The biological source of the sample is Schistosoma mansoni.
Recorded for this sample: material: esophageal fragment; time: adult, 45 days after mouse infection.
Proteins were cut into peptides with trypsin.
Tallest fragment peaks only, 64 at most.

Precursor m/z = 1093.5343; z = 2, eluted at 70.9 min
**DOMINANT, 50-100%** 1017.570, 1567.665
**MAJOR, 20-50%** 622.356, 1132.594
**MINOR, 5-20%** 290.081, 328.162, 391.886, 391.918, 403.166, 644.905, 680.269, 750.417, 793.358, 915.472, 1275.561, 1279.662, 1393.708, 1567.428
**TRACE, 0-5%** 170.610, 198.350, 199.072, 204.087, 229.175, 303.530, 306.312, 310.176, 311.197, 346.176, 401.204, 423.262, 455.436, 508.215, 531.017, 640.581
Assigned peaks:
  290.081 internal-C(cam)E
  310.176 y2
  328.162 internal-QAQ
  403.166 internal-C(cam)EL
  423.262 y3
  622.356 y5
  680.269 b6
  750.417 y6
  793.358 b7
  1017.570 y9
  1132.594 y10
  1279.662 y11
  1393.708 y12
Match: GGYC(cam)ELLNFDPAVQAQLYK
Confidence: secure
Next best: none found
Calculated monoisotopic mass: 2185.0514 Da
Mass error: +1.2 ppm
Share of listed intensity explained: 56%
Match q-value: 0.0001
Residues the ladder does not order: G1-L6, P11-V13, A15-Q16, Y18-K19